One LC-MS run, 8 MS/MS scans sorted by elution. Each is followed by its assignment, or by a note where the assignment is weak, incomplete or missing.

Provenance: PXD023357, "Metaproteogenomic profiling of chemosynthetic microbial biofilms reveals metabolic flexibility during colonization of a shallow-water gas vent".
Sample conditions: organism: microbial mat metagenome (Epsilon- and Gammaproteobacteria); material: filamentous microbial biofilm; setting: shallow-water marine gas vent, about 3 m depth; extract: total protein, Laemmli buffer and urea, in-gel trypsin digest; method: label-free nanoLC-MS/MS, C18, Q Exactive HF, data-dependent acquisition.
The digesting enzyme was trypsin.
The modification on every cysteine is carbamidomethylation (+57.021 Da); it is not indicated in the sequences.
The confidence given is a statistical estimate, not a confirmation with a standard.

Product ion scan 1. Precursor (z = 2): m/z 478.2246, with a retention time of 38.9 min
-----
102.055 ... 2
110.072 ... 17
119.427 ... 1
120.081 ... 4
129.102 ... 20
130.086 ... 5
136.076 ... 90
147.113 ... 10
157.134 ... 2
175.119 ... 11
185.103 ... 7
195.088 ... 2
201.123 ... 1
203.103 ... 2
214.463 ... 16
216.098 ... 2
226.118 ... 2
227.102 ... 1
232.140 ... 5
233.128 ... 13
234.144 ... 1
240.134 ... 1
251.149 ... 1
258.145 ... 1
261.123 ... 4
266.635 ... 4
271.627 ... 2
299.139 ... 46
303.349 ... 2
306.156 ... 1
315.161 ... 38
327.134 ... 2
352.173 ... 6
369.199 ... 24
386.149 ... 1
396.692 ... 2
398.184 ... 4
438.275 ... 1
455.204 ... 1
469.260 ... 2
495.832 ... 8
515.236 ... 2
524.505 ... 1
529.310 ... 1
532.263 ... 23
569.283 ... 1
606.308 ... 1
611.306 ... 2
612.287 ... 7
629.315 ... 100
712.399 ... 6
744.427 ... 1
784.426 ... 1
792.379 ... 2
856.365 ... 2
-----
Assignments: 175.119: y1+; 232.140: y2+; 369.199: y3+; 532.263: y4+; 266.635: y4++; 629.315: y5+; 315.161: y5++; 792.379: y6+; 396.692: y6++; 327.134: b2+; 352.173: y3-NH3+; 515.236: y4-NH3+; 612.287: y5-NH3+; 299.139: a2+; 195.088: int HG; 233.128: int YP-CO; 261.123: int YP; 398.184: int PYH; 455.204: int PYHG; 110.072: imm. H; 136.076: imm. Y
Best candidate: YYPYHGR
Est. probability: 99%
Bond coverage: 6 of 6

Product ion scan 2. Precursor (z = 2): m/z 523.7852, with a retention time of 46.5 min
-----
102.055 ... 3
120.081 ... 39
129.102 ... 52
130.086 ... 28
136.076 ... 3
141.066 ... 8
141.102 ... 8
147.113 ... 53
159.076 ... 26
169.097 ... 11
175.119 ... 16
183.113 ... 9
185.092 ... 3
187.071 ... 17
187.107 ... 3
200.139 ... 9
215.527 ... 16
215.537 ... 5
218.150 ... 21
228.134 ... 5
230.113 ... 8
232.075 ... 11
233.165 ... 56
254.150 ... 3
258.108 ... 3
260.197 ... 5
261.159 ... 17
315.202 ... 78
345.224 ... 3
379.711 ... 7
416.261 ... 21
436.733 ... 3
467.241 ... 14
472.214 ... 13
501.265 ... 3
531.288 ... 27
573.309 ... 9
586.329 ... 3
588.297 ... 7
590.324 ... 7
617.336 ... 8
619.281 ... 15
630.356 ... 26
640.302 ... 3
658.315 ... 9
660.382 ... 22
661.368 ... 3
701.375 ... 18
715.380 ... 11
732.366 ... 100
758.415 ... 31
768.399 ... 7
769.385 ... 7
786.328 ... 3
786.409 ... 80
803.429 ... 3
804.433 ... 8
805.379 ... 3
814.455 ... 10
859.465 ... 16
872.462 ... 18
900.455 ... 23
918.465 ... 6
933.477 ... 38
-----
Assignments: 147.113: y1+; 218.150: y2+; 315.202: y3+; 586.329: y5+; 786.409: y7+; 933.477: y8+; 467.241: y8++; 261.159: b2+; 617.336: b5+; 732.366: b6+; 900.455: b8+; 129.102: y1-H2O+; 130.086: y1-NH3+; 200.139: y2-H2O+; 768.399: y7-H2O+; 769.385: y7-NH3+; 233.165: a2+; 872.462: a8+; 141.102: int PA-CO; 169.097: int PA; 472.214: int AERD; 102.055: imm. E; 120.081: imm. F
Best candidate: LFAERDPAK
Est. probability: 99%
Bond coverage: 7 of 8

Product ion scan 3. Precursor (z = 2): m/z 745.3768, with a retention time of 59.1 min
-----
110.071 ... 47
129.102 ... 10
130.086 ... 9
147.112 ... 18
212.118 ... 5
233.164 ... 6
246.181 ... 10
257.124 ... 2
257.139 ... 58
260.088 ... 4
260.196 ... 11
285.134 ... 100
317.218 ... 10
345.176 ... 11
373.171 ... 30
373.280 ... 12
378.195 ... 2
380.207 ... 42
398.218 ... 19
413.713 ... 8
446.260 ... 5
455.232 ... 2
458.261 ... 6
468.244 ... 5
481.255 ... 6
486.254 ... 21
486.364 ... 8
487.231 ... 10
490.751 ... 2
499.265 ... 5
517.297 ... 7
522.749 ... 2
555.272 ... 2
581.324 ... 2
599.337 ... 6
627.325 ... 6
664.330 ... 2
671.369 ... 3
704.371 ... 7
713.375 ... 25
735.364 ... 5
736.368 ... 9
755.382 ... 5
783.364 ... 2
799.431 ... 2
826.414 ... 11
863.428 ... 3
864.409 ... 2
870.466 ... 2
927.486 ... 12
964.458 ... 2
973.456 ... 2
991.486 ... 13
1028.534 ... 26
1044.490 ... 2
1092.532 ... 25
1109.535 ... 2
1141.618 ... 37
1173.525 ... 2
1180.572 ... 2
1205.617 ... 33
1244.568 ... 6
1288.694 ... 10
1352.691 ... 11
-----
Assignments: 147.112: y1+; 246.181: y2+; 317.218: y3+; 446.260: y4+; 517.297: y5+; 664.330: y6+; 735.364: y7+; 863.428: y8+; 991.486: y10+; 1092.532: y11+; 1205.617: y12+; 1352.691: y13+; 285.134: b2+; 398.218: b3+; 499.265: b4+; 627.325: b6+; 755.382: b7+; 378.195: b7++; 826.414: b8+; 413.713: b8++; 973.456: b9+; 487.231: b9++; 1044.490: b10+; 522.749: b10++; 1173.525: b11+; 1244.568: b12+; 129.102: y1-H2O+; 130.086: y1-NH3+; 671.369: y7-CH4SO+; 799.431: y8-CH4SO+; 870.466: y9-CH4SO+; 927.486: y10-CH4SO+; 1028.534: y11-CH4SO+; 1141.618: y12-CH4SO+; 1288.694: y13-CH4SO+; 380.207: b3-H2O+; 481.255: b4-H2O+; 1109.535: b11-CH4SO+; 1180.572: b12-CH4SO+; 257.139: a2+; 713.375: p-CH4SO++; 736.368: p-H2O++; 257.124: int GAQ; 110.071: imm. H
Best candidate: HFITGAQAM(ox)AEAVK
Est. probability: 99%
Bond coverage: 12 of 13

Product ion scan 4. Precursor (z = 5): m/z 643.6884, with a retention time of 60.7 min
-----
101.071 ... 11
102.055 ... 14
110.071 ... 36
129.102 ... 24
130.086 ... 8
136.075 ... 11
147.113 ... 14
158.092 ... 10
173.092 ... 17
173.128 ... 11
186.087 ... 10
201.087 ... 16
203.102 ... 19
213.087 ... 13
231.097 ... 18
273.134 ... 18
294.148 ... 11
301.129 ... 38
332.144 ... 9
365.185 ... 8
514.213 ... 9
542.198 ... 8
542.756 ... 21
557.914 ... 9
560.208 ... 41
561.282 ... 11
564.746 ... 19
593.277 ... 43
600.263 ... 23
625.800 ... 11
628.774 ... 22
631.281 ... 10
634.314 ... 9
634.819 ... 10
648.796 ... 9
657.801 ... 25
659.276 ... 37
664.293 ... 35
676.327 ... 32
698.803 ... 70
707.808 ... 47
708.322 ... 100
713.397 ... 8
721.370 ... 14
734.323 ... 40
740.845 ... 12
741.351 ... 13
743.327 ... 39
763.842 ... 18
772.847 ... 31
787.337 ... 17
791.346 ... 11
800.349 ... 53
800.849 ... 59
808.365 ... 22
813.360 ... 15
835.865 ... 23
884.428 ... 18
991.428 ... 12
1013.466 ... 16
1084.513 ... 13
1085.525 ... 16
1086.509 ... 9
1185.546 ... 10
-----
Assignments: 147.113: y1+; 808.365: y14++; 301.129: b2+; 560.208: b5+; 659.276: b6+; 787.337: b7+; 991.428: b9+; 564.746: b10++; 600.263: b11++; 628.774: b12++; 664.293: b13++; 707.808: b14++; 743.327: b15++; 800.349: b16++; 129.102: y1-H2O+; 130.086: y1-NH3+; 542.198: b5-H2O+; 698.803: b14-H2O++; 734.323: b15-H2O++; 791.346: b16-H2O++; 273.134: a2+; 631.281: a6+; 158.092: int AN-CO; 173.092: int TA; 186.087: int AN; 201.087: int AE; 203.102: int ET-CO; 213.087: int ET-H2O; 231.097: int ET; 332.144: int TET; 101.071: imm. Q; 102.055: imm. E; 110.071: imm. H; 136.075: imm. Y; 800.849: b16++ isotope
Best candidate: HYDSGVQFGHAGASANSETETAEYKNNAMK
Est. probability: 90%
Bond coverage: 13 of 29

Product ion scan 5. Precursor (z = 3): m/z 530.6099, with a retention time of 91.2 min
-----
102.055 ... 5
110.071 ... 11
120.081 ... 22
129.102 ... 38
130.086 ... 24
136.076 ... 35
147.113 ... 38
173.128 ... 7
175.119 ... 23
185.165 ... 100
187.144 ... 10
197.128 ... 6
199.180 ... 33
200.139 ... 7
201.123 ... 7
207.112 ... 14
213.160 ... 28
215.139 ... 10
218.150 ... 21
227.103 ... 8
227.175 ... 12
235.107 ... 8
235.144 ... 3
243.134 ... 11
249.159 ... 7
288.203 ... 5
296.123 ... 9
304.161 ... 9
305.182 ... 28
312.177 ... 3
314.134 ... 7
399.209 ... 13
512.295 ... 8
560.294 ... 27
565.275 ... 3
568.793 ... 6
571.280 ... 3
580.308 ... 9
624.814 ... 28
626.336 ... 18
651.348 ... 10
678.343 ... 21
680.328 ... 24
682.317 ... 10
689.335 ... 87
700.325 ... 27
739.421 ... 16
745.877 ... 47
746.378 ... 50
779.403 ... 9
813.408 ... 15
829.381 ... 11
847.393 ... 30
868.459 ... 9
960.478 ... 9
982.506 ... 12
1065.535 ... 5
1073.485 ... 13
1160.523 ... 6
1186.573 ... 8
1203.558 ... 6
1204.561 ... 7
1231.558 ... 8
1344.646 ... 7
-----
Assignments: 175.119: y1+; 312.177: y2+; 399.209: y3+; 512.295: y4+; 626.336: y5+; 739.421: y6+; 868.459: y7+; 982.506: y8+; 565.275: y9++; 227.175: b2+; 199.180: a2+; 102.055: imm. E; 110.071: imm. H; 136.076: imm. Y
Best candidate: ILYAM(ox)NELNLSHR
Est. probability: 99%
Bond coverage: 10 of 12

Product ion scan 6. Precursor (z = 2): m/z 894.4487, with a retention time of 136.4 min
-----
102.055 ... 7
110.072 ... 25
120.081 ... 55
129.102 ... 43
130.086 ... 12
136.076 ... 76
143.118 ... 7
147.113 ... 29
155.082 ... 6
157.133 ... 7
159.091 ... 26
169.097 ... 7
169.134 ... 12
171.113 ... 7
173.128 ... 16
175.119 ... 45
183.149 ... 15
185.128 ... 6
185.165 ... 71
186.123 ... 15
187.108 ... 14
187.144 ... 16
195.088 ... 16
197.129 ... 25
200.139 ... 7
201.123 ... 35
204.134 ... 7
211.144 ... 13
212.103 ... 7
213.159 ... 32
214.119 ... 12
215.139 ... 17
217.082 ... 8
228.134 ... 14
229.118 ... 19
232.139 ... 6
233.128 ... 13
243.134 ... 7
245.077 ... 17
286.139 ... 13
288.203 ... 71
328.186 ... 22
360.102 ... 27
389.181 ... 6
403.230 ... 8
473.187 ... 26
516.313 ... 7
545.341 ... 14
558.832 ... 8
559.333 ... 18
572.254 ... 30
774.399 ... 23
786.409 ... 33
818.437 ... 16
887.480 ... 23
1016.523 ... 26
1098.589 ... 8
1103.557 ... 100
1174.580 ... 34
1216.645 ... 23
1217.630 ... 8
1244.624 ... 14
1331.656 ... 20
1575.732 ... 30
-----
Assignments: 175.119: y1+; 288.203: y2+; 403.230: y3+; 516.313: y4+; 774.399: y6+; 887.480: y7+; 1016.523: y8+; 1103.557: y9+; 1216.645: y10+; 1331.656: y11+; 1575.732: y13+; 213.159: b2+; 328.186: b3+; 572.254: b5+; 185.165: a2+; 360.102: int DED; 473.187: int IDED; 102.055: imm. E
Best candidate: VIDEDISEIEEIDLR
Est. probability: 99%
Bond coverage: 12 of 14

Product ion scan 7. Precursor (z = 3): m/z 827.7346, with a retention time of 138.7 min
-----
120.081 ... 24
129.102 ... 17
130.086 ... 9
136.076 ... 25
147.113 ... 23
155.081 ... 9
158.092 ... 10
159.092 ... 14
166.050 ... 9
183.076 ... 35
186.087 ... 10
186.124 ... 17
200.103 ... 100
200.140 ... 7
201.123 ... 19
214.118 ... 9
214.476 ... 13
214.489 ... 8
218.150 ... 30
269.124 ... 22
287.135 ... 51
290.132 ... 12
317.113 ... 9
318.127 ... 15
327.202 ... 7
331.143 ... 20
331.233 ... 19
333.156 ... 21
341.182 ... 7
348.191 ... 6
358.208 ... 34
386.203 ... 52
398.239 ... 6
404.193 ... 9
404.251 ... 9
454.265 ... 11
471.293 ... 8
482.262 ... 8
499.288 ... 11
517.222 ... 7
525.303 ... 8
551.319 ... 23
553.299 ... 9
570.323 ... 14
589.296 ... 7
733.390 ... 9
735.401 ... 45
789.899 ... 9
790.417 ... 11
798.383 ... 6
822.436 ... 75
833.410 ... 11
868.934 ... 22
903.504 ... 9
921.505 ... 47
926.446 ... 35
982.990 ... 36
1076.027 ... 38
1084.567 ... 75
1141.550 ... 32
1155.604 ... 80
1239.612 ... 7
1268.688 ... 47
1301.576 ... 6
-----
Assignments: 147.113: y1+; 218.150: y2+; 331.233: y3+; 186.087: b2+; 333.156: b3+; 404.193: b4+; 129.102: y1-H2O+; 130.086: y1-NH3+; 200.140: y2-H2O+; 201.123: y2-NH3+; 158.092: a2+; 120.081: imm. F
Best candidate: NAFAVDMAM(ox)GGSSNTVLHM(ox)LAIAK
Est. probability: 45%
Competing matches: NAFAVDM(ox)AMGGSSNTVLHM(ox)LAIAK (30%); NAFAVDM(ox)AM(ox)GGSSNTVLHMLAIAK (15%)

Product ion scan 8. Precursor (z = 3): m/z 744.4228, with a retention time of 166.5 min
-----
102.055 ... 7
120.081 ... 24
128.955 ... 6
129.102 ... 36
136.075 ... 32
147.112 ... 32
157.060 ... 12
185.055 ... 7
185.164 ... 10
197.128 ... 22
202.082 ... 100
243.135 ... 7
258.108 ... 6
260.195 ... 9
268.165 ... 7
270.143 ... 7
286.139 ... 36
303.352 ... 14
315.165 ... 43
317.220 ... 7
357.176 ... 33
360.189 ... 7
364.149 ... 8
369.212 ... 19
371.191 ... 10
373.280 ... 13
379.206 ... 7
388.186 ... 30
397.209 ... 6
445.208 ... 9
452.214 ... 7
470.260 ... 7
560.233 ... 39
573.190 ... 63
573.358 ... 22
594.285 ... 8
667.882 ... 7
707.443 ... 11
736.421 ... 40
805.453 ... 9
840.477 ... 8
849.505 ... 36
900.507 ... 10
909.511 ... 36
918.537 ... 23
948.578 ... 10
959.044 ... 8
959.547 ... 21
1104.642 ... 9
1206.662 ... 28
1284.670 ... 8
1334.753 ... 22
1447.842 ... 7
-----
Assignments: 147.112: y1+; 260.195: y2+; 373.280: y3+; 948.578: y8+; 1206.662: y10+; 1334.753: y11+; 667.882: y11++; 959.044: y16++; 202.082: b2+; 315.165: b3+; 129.102: y1-H2O+; 185.055: b2-NH3+; 371.191: int IEQ; 470.260: int NLIE; 102.055: imm. E; 136.075: imm. Y
Best candidate: SNLIEQLVKEEIIYADLLK
Est. probability: 90%
Bond coverage: 8 of 18